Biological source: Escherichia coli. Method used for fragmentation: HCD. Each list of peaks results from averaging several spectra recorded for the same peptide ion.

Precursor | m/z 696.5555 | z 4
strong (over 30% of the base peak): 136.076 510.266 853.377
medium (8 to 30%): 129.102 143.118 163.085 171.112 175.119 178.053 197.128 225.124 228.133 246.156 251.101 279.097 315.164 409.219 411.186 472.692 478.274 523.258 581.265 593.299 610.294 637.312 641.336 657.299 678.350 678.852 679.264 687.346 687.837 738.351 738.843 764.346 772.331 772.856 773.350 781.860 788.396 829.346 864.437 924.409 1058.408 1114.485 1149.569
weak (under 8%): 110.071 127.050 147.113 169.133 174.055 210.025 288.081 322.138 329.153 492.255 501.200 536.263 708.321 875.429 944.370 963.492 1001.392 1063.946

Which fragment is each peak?
y1 (175.119) | y2 (246.156) | y3 (409.219) | y4 (510.266) | y5 (657.299) | y5^2 (329.153) | y6 (772.331) | y7 (829.346) | y8 (944.370) | y8^2 (472.692) | y9 (1001.392) | y9^2 (501.200) | y10 (1058.408) | b2 (171.112) | b3 (228.133) | b5 (478.274) | b6 (641.336) | b7 (788.396) | b8 (875.429) | b14^2 (738.351) | b15^2 (781.860) | b21^2 (1063.946) | y4-H2O (492.255) | y5-CH4SO (593.299) | y6-CH4SO (708.321) | b15-H2O^2 (772.856) | b15-NH3^2 (773.350) | a2 (143.118) | int. SY (251.101) | int. N(deam)GD (288.081) | Imm-H (110.071) | Imm-Y (136.076) | b14^2 isotope (738.843)

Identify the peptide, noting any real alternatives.
AVGLHYFSKGNGEDSYGGN(deam)GDM(ox)TYAR (almost certain)

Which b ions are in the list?
b2, b3, b5, b6, b7, b8, b14, b15 and b21.

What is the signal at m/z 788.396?
The identity of the m/z 788.396 peak is b7: the first 7 residues (AVGLHYF), charge 1+.